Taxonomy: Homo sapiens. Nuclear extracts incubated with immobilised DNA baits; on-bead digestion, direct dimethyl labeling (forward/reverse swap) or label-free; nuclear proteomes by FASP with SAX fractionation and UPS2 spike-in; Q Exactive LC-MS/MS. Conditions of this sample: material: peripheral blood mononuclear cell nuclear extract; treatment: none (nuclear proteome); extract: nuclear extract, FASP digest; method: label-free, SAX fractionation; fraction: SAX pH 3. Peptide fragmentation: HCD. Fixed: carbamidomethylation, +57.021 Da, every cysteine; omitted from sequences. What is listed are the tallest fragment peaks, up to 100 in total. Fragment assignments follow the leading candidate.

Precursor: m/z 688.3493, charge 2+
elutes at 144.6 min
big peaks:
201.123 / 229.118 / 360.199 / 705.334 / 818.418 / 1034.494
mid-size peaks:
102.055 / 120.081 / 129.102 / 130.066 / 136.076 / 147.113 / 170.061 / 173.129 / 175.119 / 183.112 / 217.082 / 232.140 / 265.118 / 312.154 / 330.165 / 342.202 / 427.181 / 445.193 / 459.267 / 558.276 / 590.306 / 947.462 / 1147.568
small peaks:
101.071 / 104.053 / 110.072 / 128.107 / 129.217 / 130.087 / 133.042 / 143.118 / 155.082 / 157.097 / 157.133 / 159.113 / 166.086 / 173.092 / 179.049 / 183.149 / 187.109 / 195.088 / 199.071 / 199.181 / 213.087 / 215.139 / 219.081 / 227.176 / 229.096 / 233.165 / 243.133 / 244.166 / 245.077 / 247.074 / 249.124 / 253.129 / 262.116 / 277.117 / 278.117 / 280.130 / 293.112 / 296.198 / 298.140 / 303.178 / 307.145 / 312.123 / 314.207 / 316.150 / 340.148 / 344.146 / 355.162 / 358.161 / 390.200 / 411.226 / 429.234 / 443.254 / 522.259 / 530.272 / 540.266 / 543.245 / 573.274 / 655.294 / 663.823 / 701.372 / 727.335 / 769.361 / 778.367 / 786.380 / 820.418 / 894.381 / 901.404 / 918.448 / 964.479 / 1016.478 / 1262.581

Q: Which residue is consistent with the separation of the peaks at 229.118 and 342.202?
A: The match is leucine or isoleucine (L/I): gap 113.084, residue mass 113.084.

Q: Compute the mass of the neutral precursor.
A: A neutral mass of 1374.684 Da follows from (m/z − 1.00728) × 2.

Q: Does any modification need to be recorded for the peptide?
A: No, there is none to report.

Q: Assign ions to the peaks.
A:
ion	m/z
imm E	102.055
imm M	104.053
int(VG-CO)	129.102
int(VG)	157.097
y1	175.119
int(SE-H2O)	199.071
a2	201.123
int(EL-CO)	215.139
int(SE)	217.082
int(DM-CO)	219.081
b2	229.118
y2	232.140
int(EL)	243.133
int(DM)	247.074
int(DIS-H2O)	298.140
y3	303.178
int(ISE-H2O)	312.154
a3	314.207
int(DIS)	316.150
int(ISE)	330.165
int(ELD-H2O)	340.148
b3	342.202
int(ELD)	358.161
y4	360.199
b4-H2O	411.226
b4	429.234
int(DISE)	445.193
y5	459.267
b5-H2O	540.266
b5	558.276
y6	590.306
y7	705.334
b7	786.380
y8	818.418
y9	947.462
y10	1034.494
y11	1147.568

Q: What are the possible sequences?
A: LDISELDMVGAGR (prob. 99%)

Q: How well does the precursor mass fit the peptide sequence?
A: From the calculated m/z, 688.3479, an error of +2.0 ppm follows.